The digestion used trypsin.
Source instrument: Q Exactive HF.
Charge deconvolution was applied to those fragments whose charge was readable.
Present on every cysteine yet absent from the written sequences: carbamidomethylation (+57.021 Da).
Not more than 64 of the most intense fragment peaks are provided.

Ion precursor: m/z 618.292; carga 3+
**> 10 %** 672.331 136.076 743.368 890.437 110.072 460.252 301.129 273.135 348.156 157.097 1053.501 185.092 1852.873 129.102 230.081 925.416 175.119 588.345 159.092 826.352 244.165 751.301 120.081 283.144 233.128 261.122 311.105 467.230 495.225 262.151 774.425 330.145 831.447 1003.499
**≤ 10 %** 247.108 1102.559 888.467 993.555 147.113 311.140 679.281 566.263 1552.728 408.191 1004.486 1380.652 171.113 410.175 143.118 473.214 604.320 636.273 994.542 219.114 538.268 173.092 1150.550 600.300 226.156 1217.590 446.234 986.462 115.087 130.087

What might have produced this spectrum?
HYTAYDVDNWKGVER, 0.99

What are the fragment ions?
136.08: Imm-Y
110.07: Imm-H
460.25: y4
301.13: b2
273.14: a2
175.12: y1
588.35: y5
159.09: Imm-W
751.30: b6
774.43: y6
1003.50: y8
1102.56: y9
888.47: y7
1552.73: y13
1380.65: y11
473.21: b4
636.27: b5
600.30: y10-H2O(2+)
1217.59: y10
986.46: y8-NH3

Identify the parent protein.
Fibronectin type III-like domain-containing protein (LOC100820868, A0A0Q3EAL0), residues 219 to 233.